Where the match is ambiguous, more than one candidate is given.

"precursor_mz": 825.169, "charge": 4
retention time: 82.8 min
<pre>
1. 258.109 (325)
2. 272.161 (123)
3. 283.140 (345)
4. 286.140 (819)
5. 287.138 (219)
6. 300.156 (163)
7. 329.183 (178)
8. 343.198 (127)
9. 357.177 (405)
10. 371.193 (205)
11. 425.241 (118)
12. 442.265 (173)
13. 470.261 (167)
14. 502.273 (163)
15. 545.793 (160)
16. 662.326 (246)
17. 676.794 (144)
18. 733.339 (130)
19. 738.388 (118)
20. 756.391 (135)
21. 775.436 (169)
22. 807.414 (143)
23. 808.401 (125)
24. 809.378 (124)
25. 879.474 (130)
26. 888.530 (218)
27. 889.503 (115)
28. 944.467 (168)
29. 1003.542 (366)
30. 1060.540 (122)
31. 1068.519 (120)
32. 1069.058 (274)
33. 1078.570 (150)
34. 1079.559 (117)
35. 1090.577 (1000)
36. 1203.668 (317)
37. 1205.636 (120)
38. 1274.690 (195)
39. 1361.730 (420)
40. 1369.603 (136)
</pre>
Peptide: VADALTNAVAH(+15.99)VDDM(+15.99)PNALSALSDLHAHKLR
Assignment confidence: very weak
Alternatives: VADALTNAVAHVDDM(+15.99)PNALSALSDLH(+15.99)AHKLR (very weak); VADALTNAVAHVDDM(+15.99)PNALSALSDLHAH(+15.99)KLR (very weak)
Observed mass: 3296.647 Da
Peak identities under the best match:
| m/z | ion |
|---|---|
| 258.11 | internal ADA |
| 272.16 | internal ALS |
| 283.14 | internal PNA |
| 286.14 | b3 |
| 287.14 | internal TNA |
| 300.16 | internal DAL |
| 329.18 | a4 |
| 343.20 | internal ALSA |
| 357.18 | b4 |
| 371.19 | internal ADAL |
| 442.27 | a5 |
| 470.26 | b5 |
| 738.39 | b8-H2O |
| 756.39 | b8 |
| 1060.54 | y19²⁺ |
| 1079.56 | b11 |

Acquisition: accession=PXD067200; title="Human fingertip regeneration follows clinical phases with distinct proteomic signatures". Sample source (organism): Homo sapiens. Conditions of this sample: material: wound fluid; clinical group: fingertip amputation wound; treatment: silicone finger cap. The sample was digested using trypsin. Instrument: Q Exactive HF.